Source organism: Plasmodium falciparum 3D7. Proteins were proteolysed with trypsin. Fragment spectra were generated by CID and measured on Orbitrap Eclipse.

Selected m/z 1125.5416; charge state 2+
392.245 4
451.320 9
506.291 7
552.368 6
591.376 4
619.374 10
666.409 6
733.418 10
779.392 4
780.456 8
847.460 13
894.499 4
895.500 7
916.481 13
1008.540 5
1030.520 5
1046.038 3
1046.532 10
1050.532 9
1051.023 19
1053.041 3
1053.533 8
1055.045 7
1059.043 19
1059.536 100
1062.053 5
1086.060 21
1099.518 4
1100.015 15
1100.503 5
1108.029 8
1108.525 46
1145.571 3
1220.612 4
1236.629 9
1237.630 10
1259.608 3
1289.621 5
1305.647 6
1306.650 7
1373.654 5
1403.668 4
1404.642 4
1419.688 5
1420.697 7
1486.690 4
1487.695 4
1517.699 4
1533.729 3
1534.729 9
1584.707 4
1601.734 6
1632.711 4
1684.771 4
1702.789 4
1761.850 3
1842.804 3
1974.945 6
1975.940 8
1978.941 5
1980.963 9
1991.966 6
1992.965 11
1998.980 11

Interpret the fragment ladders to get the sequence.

In neutral form, the 2+ precursor at m/z 1125.5416 has a mass of 2249.069 Da.

y-ion ladder, read starting at the C-terminus, from H2O plus a proton (19.018):
y1 451.320: +432.302 = K(+304.21)
y2 552.368: +101.048 = T
y3 666.409: +114.041 = N
y4 780.456: +114.047 = N
y5 894.499: +114.043 = N
y6 1008.540: +114.041 = N
y8 1236.629: +228.089 = possibly M + P, or N + N
From the last y ion to the intact peptide (MH+): 1013.45 = a gap that this step does not resolve

The b ladder begins at 1.007 (a proton) and is read from the N-terminus:
b1 392.245: +391.238 = S with the terminal +304.21
b2 506.291: +114.046 = N
b3 619.374: +113.083 = L/I
b4 733.418: +114.044 = N
b5 847.460: +114.042 = N

From b 847.460, y 1236.629 and the neutral mass: 166.99 = S(+79.97)

Combined: [TMTpro]-SNLNNS[Phospho]<gap 228.089>NNNNTK[TMTpro]. These steps give only the mass of each gap. L = Leu or Ile.

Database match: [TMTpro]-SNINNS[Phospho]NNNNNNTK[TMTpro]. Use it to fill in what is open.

228.089 Da is NN, whose residues add up to 228.086.
Whole peptide: calculated 2249.068 Da, measured 2249.069.

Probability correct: 0.99
Fragment annotation:
m/z 451.320: y1
m/z 552.368: y2
m/z 666.409: y3
m/z 780.456: y4
m/z 894.499: y5
m/z 1008.540: y6
m/z 1236.629: y8
m/z 392.245: b1
m/z 506.291: b2
m/z 619.374: b3
m/z 733.418: b4
m/z 847.460: b5
m/z 1305.647: y9-H3PO4
m/z 1419.688: y10-H3PO4
m/z 1533.729: y11-H3PO4
m/z 916.481: b6-H3PO4
m/z 1030.520: b7-H3PO4
m/z 1486.690: b11-H3PO4
m/z 591.376: a3
m/z 1237.630: y8 isotope
m/z 1306.650: y9-H3PO4 isotope
m/z 1420.697: y10-H3PO4 isotope
m/z 1487.695: b11-H3PO4 isotope